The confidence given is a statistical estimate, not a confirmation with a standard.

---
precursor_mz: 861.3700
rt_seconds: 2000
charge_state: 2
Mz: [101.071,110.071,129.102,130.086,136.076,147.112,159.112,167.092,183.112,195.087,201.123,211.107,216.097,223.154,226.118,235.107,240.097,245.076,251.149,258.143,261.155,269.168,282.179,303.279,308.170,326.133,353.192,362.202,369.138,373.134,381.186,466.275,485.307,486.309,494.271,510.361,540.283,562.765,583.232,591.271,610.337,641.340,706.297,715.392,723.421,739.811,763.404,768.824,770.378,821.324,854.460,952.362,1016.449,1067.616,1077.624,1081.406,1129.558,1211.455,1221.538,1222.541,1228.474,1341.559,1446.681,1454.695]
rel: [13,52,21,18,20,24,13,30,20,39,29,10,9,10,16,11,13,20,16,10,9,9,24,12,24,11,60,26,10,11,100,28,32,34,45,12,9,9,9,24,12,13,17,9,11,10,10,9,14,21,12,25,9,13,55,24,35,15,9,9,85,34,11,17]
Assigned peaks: 147.112 y1, 362.202 y3, 591.271 y5, 706.297 y6, 821.324 y7, 952.362 y8, 1081.406 y9, 1228.474 y10, 1341.559 y11, 739.811 y12^2, 381.186 b4, 494.271 b5, 641.340 b6, 770.378 b7, 1016.449 b9, 129.102 y1-H2O, 130.086 y1-NH3, 258.143 y2-NH3, 1211.455 y10-NH3, 226.118 b3-H2O, 159.112 a2, 353.192 a4, 466.275 a5, 167.092 int(GH-CO), 195.087 int(GH), 216.097 int(SQ), 223.154 int(HI-CO), 251.149 int(HI), 308.170 int(GHI), 101.071 imm. Q, 110.071 imm. H
Match: SVGHIFEMDDNDSQK
Estimated confidence: 99%
Modified residues: none; Precursor error: -6.3 ppm; Taxon: Homo sapiens; Measured neutral mass: 1720.725 Da

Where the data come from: The specimen is from Homo sapiens. Recorded for this sample: strain: HEK293; material: cells; extract: total proteome; method: SILAC labelling; fraction: 08. The digest was prepared with trypsin. For these spectra the fragmentation method was HCD.